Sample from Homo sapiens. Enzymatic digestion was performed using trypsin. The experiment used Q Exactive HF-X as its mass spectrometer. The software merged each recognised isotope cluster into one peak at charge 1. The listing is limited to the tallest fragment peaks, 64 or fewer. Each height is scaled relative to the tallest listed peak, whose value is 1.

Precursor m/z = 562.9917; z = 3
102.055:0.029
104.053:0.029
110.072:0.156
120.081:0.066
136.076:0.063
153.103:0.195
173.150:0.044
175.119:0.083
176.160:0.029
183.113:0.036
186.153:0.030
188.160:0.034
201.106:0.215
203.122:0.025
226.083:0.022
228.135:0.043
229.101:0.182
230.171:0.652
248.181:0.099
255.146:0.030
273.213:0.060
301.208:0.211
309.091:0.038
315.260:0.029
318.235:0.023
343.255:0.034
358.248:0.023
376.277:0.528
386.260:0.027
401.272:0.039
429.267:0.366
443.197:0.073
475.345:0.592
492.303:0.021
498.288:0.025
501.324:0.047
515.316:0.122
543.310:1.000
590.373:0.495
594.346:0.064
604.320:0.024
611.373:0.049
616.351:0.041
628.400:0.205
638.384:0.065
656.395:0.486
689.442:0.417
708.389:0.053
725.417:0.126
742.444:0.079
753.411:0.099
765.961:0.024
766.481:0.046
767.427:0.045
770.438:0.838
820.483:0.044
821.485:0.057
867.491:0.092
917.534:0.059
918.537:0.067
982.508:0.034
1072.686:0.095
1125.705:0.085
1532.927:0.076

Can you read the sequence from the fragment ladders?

The neutral mass is 1685.953 Da for the 3+ precursor at m/z 562.9917.

y series from the C-terminal end, starting value H2O + H+ (19.018):
y1 376.277: +357.259 = K(+229.16)
y2 475.345: +99.068 = V
y3 590.373: +115.028 = D
y4 689.442: +99.069 = V
y5 820.483: +131.041 = M
y6 917.534: +97.051 = P
Last y -> MH+ (whole peptide): 769.43 = an unresolved gap

Start at 1.007 (a proton) and follow the b series from the N-terminus:
b1 301.208: +300.201 = A with the terminal +229.16
b2 429.267: +128.059 = Q
b3 543.310: +114.043 = N
b4 656.395: +113.085 = L/I
b5 770.438: +114.043 = N
b6 867.491: +97.053 = P

With a calculated mass of 1685.954 Da, [TMT6plex]-AQNLNPMVDVK[TMT6plex] is the matched peptide. Note that the steps do not separate L from I.

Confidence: 99%
What each peak is:
543.310,b3
770.438,b5
230.171,intact tag
475.345,y2
376.277,y1
590.373,y3
656.395,b4
689.442,y4
429.267,b2
201.106,int. PM-CO
301.208,b1
628.400,a4
229.101,int. PM
515.316,a3
753.411,b5-NH3
867.491,b6
742.444,a5
443.197,int. PMVD
918.537,y6+i
638.384,b4-H2O
273.213,a1
917.534,y6
820.483,y5
228.135,int. NL
401.272,a2
104.053,immonium M